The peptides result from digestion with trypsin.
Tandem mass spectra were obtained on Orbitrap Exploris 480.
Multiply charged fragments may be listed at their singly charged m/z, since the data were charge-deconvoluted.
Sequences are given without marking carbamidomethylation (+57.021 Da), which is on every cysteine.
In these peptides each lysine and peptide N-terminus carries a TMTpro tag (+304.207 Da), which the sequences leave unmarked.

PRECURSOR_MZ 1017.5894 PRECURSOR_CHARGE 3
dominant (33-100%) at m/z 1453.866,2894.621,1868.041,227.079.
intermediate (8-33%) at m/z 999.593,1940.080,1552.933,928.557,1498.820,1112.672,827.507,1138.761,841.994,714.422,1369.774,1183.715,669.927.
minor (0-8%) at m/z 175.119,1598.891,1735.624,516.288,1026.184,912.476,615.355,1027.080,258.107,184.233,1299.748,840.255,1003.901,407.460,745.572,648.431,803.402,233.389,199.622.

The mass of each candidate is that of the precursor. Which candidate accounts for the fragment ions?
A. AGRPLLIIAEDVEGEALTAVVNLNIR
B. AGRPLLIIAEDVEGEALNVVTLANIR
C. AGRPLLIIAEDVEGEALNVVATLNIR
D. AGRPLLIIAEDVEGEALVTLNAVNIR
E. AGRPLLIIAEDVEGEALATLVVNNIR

Candidate E, AGRPLLIIAEDVEGEALATLVVNNIR. Per candidate, the matched b and y ions number 12 for A, 11 for B, 11 for C, 11 for D and 16 for E.

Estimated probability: 99%
Assigned peaks: 175.12 y1+; 258.11 int GEA; 516.29 y4+; 615.36 y5+; 669.93 b10++; 714.42 y6+; 827.51 y7+; 912.48 y17-H2O++; 928.56 y8+; 999.59 y9+; 1112.67 y10+; 1138.76 b8+; 1183.72 y11+; 1369.77 y13+; 1453.87 b11+; 1498.82 y14+; 1552.93 b12+; 1868.04 b15+